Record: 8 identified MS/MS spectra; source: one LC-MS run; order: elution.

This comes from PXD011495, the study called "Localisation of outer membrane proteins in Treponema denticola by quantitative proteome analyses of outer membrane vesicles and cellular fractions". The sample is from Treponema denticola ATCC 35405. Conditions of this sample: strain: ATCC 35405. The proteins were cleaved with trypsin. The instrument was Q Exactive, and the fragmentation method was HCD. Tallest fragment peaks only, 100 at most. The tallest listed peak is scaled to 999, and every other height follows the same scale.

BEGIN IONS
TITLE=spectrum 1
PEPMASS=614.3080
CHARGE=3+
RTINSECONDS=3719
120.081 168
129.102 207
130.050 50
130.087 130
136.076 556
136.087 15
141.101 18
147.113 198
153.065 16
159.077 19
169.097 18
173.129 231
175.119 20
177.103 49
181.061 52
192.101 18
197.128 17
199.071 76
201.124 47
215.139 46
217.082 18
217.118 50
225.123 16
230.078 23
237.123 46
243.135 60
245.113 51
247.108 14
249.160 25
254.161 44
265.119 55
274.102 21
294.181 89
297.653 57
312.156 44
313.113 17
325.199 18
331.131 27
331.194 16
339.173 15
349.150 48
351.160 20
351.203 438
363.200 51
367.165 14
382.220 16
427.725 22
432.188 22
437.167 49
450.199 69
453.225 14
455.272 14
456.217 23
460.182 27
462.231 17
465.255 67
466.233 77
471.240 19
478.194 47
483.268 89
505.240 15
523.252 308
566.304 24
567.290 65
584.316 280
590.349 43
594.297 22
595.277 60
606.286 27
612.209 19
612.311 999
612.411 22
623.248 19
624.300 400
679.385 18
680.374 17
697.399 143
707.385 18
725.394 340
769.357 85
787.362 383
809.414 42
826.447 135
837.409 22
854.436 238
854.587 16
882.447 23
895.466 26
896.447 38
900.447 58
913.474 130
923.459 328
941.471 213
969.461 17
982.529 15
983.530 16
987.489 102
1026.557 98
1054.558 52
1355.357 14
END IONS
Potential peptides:
#1 RPAGTELESLYTGDGFK (high, 99%)
Precursor error: +1.0 ppm
Taxon: Treponema denticola
Peak annotations: 120.081 = imm F | 129.102 = y1-H2O | 130.087 = y1-NH3 | 136.076 = imm Y | 141.101 = int PA-CO | 147.113 = y1 | 159.077 = int GT | 169.097 = int PA | 173.129 = int SL-CO | 199.071 = int ES-H2O | 201.124 = int SL | 215.139 = int EL-CO | 217.082 = int ES | 225.123 = int EL-H2O | 230.078 = int GDG | 237.123 = int YT-CO | 243.135 = int EL | 247.108 = int YT-H2O | 254.161 = b2 | 265.119 = int YT | 274.102 = int TGD | 294.181 = y2 | 297.653 = b6-H2O(2+) | 325.199 = b3 | 351.203 = y3 | 363.200 = b7(2+) | 382.220 = b4 | 427.725 = b8(2+) | 437.167 = int YTGD | 455.272 = a5 | 462.231 = b9-H2O(2+) | 465.255 = b5-H2O | 466.233 = y4 | 471.240 = b9(2+) | 483.268 = b5 | 505.240 = y5-H2O | 523.252 = y5 | 584.316 = a6 | 594.297 = b6-H2O | 606.286 = y6-H2O | 612.311 = b6 | 624.300 = y6 | 697.399 = a7 | 707.385 = b7-H2O | 725.394 = b7 | 769.357 = y7-H2O | 787.362 = y7 | 826.447 = a8 | 837.409 = b8-NH3 | 854.436 = b8 | 900.447 = y8 | 913.474 = a9 | 923.459 = b9-H2O | 941.471 = b9 | 969.461 = y9-H2O | 987.489 = y9 | 1026.557 = a10 | 1054.558 = b10

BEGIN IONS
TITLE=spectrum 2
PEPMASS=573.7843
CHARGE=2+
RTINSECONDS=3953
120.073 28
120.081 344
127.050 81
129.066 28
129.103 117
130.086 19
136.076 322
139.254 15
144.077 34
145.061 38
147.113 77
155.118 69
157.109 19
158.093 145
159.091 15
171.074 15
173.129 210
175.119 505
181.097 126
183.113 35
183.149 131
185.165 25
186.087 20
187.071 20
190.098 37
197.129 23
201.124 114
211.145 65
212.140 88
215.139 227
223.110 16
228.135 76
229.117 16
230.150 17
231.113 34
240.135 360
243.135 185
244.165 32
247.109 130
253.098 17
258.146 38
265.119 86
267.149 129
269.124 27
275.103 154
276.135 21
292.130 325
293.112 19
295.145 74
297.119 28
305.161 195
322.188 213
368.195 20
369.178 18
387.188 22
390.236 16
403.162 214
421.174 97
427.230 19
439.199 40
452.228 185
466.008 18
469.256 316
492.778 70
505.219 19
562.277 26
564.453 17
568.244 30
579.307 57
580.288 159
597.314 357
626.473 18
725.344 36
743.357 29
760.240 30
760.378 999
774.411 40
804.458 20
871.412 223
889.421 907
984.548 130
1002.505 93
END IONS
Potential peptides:
#1 GSIEYQFFR (high, 99%)
Precursor error: +3.0 ppm
Taxon: Treponema denticola
Peak annotations: 120.081 = imm F | 127.050 = b2-H2O | 136.076 = imm Y | 145.061 = b2 | 157.109 = y1-H2O | 158.093 = y1-NH3 | 173.129 = int SI-CO | 175.119 = y1 | 183.113 = int SI-H2O | 201.124 = int SI | 215.139 = int IE-CO | 230.150 = a3 | 240.135 = b3-H2O | 243.135 = int IE | 258.146 = b3 | 265.119 = int EY-CO | 267.149 = int FF-CO | 275.103 = int EY-H2O | 276.135 = int QF | 292.130 = int YQ | 293.112 = int EY | 295.145 = int FF | 305.161 = y2-NH3 | 322.188 = y2 | 369.178 = b4-H2O | 387.188 = b4 | 403.162 = int EYQ-H2O | 421.174 = int EYQ | 439.199 = int YQF | 452.228 = y3-NH3 | 469.256 = y3 | 568.244 = int EYQF | 579.307 = y4-H2O | 580.288 = y4-NH3 | 597.314 = y4 | 743.357 = y5-NH3 | 760.378 = y5 | 871.412 = y6-H2O | 889.421 = y6 | 1002.505 = y7

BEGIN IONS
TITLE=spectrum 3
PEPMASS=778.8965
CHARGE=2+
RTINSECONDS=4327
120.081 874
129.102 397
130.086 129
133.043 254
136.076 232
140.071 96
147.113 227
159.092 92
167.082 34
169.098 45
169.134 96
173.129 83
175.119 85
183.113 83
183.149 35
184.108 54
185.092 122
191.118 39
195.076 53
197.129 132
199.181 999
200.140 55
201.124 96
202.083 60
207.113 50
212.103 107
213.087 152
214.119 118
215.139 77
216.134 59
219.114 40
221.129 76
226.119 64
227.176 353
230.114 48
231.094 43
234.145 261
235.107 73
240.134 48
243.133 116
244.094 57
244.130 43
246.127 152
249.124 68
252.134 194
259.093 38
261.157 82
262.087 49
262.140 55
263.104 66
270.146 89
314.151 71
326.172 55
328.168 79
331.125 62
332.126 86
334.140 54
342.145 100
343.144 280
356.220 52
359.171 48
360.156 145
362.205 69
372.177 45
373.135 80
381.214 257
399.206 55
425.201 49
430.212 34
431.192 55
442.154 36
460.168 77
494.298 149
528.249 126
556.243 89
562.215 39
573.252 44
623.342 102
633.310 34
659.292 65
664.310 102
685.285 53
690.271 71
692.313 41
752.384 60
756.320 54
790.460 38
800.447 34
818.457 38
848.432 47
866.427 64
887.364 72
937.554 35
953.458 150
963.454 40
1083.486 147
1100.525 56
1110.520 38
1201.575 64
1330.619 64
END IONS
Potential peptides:
#1 LIETFSNEELFSK (high, 99%)
Precursor error: +0.9 ppm
Taxon: Treponema denticola
Peak annotations: 120.081 = imm F | 129.102 = y1-H2O | 130.086 = y1-NH3 | 147.113 = y1 | 199.181 = a2 | 216.134 = y2-H2O | 227.176 = b2 | 234.145 = y2 | 331.125 = int SNE | 356.220 = b3 | 372.177 = int EEL | 373.135 = int NEE | 381.214 = y3 | 425.201 = y7-NH3(2+) | 460.168 = int SNEE | 494.298 = y4 | 623.342 = y5 | 752.384 = y6 | 866.427 = y7 | 953.458 = y8 | 1100.525 = y9 | 1201.575 = y10 | 1330.619 = y11
Likely co-fragmented peptide: VTC[Carbamidomethyl]IPVMAEMYDK, charge 2, m/z 778.86; its peaks: 201.124 = b2 | 262.140 = y2 | 556.243 = y4 | 685.285 = y5 | 756.320 = y6 | 887.364 = y7 | 1083.486 = y9

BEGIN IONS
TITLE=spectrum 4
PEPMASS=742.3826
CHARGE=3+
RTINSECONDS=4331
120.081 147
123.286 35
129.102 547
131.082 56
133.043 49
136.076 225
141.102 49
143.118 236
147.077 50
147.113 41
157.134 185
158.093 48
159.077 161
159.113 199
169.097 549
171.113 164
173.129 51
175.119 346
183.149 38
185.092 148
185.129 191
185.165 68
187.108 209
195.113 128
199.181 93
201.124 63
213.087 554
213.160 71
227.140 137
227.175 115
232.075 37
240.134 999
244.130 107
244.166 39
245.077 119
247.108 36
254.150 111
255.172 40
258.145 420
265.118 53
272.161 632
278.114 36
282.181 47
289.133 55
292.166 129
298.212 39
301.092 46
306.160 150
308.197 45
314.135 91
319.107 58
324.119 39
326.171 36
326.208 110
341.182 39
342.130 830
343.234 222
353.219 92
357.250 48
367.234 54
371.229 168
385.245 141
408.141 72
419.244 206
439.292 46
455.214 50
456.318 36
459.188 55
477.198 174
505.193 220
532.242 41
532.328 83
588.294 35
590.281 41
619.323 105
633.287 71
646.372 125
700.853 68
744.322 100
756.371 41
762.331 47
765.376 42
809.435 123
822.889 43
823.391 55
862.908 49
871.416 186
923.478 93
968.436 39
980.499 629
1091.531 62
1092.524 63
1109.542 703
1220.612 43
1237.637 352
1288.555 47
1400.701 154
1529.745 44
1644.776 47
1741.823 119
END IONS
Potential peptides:
#1 VSALLPDEYKEGNYNIIMR (high, 99%)
Precursor error: +2.8 ppm
Taxon: Treponema denticola
Peak annotations: 131.082 = int SA-CO | 136.076 = imm Y | 157.134 = int AL-CO | 158.093 = y1-NH3 | 159.077 = int SA | 159.113 = a2 | 169.097 = b2-H2O | 175.119 = y1 | 185.092 = int PD-CO | 185.129 = int AL | 187.108 = b2 | 199.181 = int LL-CO | 213.087 = int PD | 227.175 = int LL | 240.134 = b3-H2O | 245.077 = int DE | 254.150 = int SAL-H2O | 258.145 = b3 | 272.161 = int SAL | 278.114 = int NY | 289.133 = y2-NH3 | 292.166 = int YK | 298.212 = int ALL | 306.160 = y2 | 324.119 = int PDE-H2O | 326.171 = int LPD | 342.130 = int PDE | 343.234 = a4 | 353.219 = b4-H2O | 371.229 = b4 | 385.245 = int SALL | 408.141 = int DEY | 419.244 = y3 | 455.214 = int LPDE | 505.193 = int PDEY | 532.328 = y4 | 619.323 = y10(2+) | 633.287 = int PDEYK | 646.372 = y5 | 700.853 = y11(2+) | 756.371 = y12-H2O(2+) | 762.331 = int PDEYKE | 765.376 = y12(2+) | 809.435 = y6 | 822.889 = y13(2+) | 823.391 = y13(2+) iso1 | 862.908 = y14-NH3(2+) | 871.416 = y14(2+) | 923.478 = y7 | 980.499 = y8 | 1091.531 = y9-H2O | 1092.524 = y9-NH3 | 1109.542 = y9 | 1220.612 = y10-NH3 | 1237.637 = y10 | 1400.701 = y11 | 1529.745 = y12 | 1644.776 = y13 | 1741.823 = y14

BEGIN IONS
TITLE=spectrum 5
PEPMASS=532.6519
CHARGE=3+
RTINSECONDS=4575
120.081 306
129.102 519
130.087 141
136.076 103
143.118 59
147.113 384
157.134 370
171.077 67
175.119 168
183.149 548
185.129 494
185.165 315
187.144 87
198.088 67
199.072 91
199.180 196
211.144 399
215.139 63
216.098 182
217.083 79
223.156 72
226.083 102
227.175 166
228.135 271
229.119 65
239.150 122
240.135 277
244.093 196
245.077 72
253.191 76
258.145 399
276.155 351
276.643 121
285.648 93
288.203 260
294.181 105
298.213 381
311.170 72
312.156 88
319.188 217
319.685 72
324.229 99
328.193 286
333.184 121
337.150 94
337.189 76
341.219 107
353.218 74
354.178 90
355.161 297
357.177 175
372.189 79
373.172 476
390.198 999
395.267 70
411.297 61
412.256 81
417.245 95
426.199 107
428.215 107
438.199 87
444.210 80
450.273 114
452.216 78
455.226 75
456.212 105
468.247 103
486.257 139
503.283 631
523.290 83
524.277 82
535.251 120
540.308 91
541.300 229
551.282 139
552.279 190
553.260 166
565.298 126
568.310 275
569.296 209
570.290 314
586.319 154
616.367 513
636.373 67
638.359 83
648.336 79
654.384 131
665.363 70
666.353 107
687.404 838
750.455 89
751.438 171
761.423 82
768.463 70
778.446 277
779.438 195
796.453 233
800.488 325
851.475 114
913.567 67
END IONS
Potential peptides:
#1 QKDTLPLIALINEK (high, 99%)
Precursor error: +2.8 ppm
Taxon: Treponema denticola
Peak annotations: 120.081 = b2-H2O(2+) | 129.102 = y1-H2O | 130.087 = y1-NH3 | 147.113 = y1 | 157.134 = int IA-CO | 183.149 = int LP-CO | 185.129 = int IA | 187.144 = int TL-CO | 199.072 = int DT-H2O | 199.180 = int LI-CO | 211.144 = int LP | 215.139 = int TL | 216.098 = int NE-CO | 217.083 = int DT | 226.083 = int NE-H2O | 227.175 = int LI | 228.135 = int IN | 239.150 = b2-H2O | 240.135 = b2-NH3 | 244.093 = int NE | 258.145 = y2-H2O | 276.155 = y2 | 298.213 = int LIA | 324.229 = int LPL | 333.184 = b6-H2O(2+) | 341.219 = int LIN | 354.178 = b3-H2O | 355.161 = b3-NH3 | 357.177 = int INE | 372.189 = b3 | 373.172 = y3-NH3 | 390.198 = y3 | 395.267 = int PLIA | 411.297 = int LIAL | 412.256 = int ALIN | 455.226 = b4-H2O | 456.212 = b4-NH3 | 486.257 = y4-NH3 | 503.283 = y4 | 568.310 = b5-H2O | 569.296 = b5-NH3 | 586.319 = b5 | 616.367 = y5 | 665.363 = b6-H2O | 666.353 = b6-NH3 | 687.404 = y6 | 768.463 = a7 | 778.446 = b7-H2O | 779.438 = b7-NH3 | 796.453 = b7 | 800.488 = y7 | 913.567 = y8

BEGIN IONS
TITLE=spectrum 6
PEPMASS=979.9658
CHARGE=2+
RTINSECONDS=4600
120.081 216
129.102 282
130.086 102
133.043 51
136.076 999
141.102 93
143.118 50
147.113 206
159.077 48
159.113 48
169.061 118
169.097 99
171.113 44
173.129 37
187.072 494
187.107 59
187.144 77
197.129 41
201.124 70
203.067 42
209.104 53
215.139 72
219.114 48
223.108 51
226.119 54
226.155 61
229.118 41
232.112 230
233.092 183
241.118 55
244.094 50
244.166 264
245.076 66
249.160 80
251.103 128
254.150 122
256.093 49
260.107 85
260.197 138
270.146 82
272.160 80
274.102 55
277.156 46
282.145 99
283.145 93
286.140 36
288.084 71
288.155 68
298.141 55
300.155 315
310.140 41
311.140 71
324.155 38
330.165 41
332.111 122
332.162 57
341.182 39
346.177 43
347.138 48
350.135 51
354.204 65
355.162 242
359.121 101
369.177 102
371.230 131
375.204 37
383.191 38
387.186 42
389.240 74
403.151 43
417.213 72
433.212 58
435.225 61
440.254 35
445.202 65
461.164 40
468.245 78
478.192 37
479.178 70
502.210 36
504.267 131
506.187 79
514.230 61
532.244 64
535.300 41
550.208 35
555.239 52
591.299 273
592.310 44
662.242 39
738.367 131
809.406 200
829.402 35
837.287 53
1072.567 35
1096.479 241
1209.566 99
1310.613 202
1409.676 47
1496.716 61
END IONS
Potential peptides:
#1 EGLYSVTIDGDAFSDEIK (high, 99%)
Precursor error: +0.7 ppm
Taxon: Treponema denticola
Peak annotations: 120.081 = imm F | 129.102 = y1-H2O | 130.086 = y1-NH3 | 136.076 = imm Y | 143.118 = int GL-CO | 147.113 = y1 | 159.077 = a2 | 159.113 = int SV-CO | 169.061 = b2-H2O | 169.097 = int SV-H2O | 171.113 = int GL | 173.129 = int VT-CO | 187.072 = b2 | 187.107 = int SV | 187.144 = int TI-CO | 197.129 = int TI-H2O | 201.124 = int VT | 203.067 = int SD | 215.139 = int TI | 219.114 = int AF | 223.108 = int YS-CO | 229.118 = int ID | 233.092 = int YS-H2O | 244.094 = int GDA | 245.076 = int DE | 249.160 = int LY-CO | 251.103 = int YS | 260.197 = y2 | 270.146 = int SVT-H2O | 272.160 = a3 | 277.156 = int LY | 282.145 = b3-H2O | 286.140 = int IDG | 288.084 = int DGD | 288.155 = int SVT | 300.155 = b3 | 330.165 = int TID | 332.111 = int SDE | 350.135 = int FSD | 359.121 = int DGDA | 371.230 = y3-H2O | 387.186 = int TIDG | 389.240 = y3 | 479.178 = int FSDE | 504.267 = y4 | 532.244 = b5-H2O | 591.299 = y5 | 738.367 = y6 | 809.406 = y7 | 1096.479 = y10 | 1209.566 = y11 | 1310.613 = y12 | 1409.676 = y13 | 1496.716 = y14

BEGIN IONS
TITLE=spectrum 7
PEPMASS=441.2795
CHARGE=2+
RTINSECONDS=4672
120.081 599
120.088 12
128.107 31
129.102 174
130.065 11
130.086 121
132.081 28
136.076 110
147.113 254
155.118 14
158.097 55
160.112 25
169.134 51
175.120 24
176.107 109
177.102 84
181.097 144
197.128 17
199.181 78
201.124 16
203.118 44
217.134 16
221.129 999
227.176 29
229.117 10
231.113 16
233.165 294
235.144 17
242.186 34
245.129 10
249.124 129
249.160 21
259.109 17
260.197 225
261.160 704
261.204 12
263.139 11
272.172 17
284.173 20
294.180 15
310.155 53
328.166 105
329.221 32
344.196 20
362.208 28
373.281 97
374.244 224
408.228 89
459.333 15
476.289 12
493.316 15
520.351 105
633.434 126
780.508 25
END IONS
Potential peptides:
#1 TFLFLIK (high, 99%)
Precursor error: +2.5 ppm
Taxon: Treponema denticola
Peak annotations: 120.081 = imm F | 129.102 = y1-H2O | 130.086 = y1-NH3 | 147.113 = y1 | 199.181 = int LI-CO | 221.129 = a2 | 227.176 = int LI | 231.113 = b2-H2O | 233.165 = int FL-CO | 242.186 = y2-H2O | 249.124 = b2 | 260.197 = y2 | 261.160 = int FL | 344.196 = b3-H2O | 362.208 = b3 | 373.281 = y3 | 374.244 = int LFL | 408.228 = int FLF | 520.351 = y4 | 633.434 = y5 | 780.508 = y6

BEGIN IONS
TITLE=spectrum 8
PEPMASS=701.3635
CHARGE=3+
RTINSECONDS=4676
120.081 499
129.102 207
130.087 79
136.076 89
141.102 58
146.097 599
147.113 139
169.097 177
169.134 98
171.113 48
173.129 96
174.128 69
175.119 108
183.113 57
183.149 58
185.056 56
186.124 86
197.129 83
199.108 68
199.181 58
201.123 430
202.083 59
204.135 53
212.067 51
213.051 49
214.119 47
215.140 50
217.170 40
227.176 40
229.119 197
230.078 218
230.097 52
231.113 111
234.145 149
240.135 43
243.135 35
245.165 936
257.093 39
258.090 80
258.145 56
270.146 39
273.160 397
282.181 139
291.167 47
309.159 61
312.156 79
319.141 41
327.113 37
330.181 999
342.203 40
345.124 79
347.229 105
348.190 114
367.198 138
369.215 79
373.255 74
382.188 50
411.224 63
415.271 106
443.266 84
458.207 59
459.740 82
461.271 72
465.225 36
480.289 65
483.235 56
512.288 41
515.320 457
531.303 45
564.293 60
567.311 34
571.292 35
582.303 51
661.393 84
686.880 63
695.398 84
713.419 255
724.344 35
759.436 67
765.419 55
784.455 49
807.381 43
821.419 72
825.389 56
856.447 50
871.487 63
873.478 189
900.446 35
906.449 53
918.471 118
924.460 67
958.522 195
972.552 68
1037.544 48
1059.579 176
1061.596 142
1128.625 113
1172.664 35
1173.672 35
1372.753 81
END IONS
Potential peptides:
#1 DNIPFHTVIFPC[Carbamidomethyl]SLIGSGK (high, 99%)
Precursor error: +1.0 ppm
Taxon: Treponema denticola
Peak annotations: 120.081 = imm F | 129.102 = y1-H2O | 130.087 = y1-NH3 | 147.113 = y1 | 186.124 = y2-H2O | 202.083 = a2 | 204.135 = y2 | 212.067 = b2-H2O | 213.051 = b2-NH3 | 230.078 = b2 | 240.135 = int IGS-H2O | 258.145 = int IGS | 273.160 = y3-H2O | 291.167 = y3 | 327.113 = int PC[Carbamidomethyl]S-H2O | 330.181 = y4-H2O | 345.124 = int PC[Carbamidomethyl]S | 348.190 = y4 | 382.188 = int PFH | 443.266 = y5-H2O | 458.207 = int PC[Carbamidomethyl]SL | 459.740 = y9(2+) | 461.271 = y5 | 483.235 = int PFHT | 571.292 = int PC[Carbamidomethyl]SLI | 582.303 = int PFHTV | 661.393 = y7 | 724.344 = b6 | 807.381 = b7-H2O | 821.419 = y8 | 825.389 = b7 | 918.471 = y9 | 924.460 = b8 | 1037.544 = b9
Likely co-fragmented peptide: DIISVNSLADVVR, charge 2, m/z 700.89; its peaks: 175.119 = y1 | 229.119 = b2 | 342.203 = b3 | 373.255 = y3 | 759.436 = y7 | 873.478 = y8 | 972.552 = y9 | 1059.579 = y10 | 1172.664 = y11